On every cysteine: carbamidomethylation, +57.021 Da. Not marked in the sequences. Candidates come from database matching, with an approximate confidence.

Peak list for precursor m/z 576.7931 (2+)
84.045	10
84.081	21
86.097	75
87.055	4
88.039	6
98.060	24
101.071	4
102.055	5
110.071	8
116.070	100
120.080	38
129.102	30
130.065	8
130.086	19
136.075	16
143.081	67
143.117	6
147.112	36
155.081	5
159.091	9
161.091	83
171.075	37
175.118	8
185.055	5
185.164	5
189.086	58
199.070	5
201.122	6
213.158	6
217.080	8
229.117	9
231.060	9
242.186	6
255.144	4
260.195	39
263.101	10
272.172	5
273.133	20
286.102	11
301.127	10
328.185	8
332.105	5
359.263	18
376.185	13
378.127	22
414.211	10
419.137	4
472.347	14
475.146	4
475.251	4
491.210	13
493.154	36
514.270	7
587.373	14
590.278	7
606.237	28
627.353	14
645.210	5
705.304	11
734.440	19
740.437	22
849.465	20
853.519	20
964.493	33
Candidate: STDDFDLVLK
Estimated confidence: near certain
Theoretical neutral mass: 1151.5710 Da
Intensity explained: 63%
Backbone bonds with an ion: 8 of 9
Stretches of unproven order: S1-T2
What each peak is:
147.112 y(1)
260.195 y(2)
359.263 y(3)
472.347 y(4)
587.373 y(5)
734.440 y(6)
849.465 y(7)
964.493 y(8)
189.086 b(2)
419.137 b(4)
129.102 y(1)-H2O
130.086 y(1)-NH3
242.186 y(2)-H2O
171.075 b(2)-H2O
286.102 b(3)-H2O
161.091 a(2)
185.164 LV-CO internal
199.070 TD-H2O internal
201.122 DL-CO internal
213.158 LV internal
217.080 TD internal
229.117 DL internal
231.060 DD internal
263.101 DF internal
328.185 DLV internal
332.105 TDD internal
376.185 FDL internal
378.127 DDF internal
475.251 FDLV internal
491.210 DFDL internal
493.154 DDFD internal
84.081 imm. K-NH3
86.097 imm. L/I
88.039 imm. D
120.080 imm. F

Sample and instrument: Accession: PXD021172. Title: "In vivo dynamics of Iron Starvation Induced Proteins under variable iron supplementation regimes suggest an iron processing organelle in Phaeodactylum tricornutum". The sample is from Phaeodactylum tricornutum. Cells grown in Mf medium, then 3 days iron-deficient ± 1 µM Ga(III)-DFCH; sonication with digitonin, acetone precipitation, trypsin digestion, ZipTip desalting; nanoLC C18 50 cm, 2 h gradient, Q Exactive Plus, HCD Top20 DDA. Enzymatic digestion was performed using trypsin. Tandem mass spectra were obtained on Q Exactive Plus.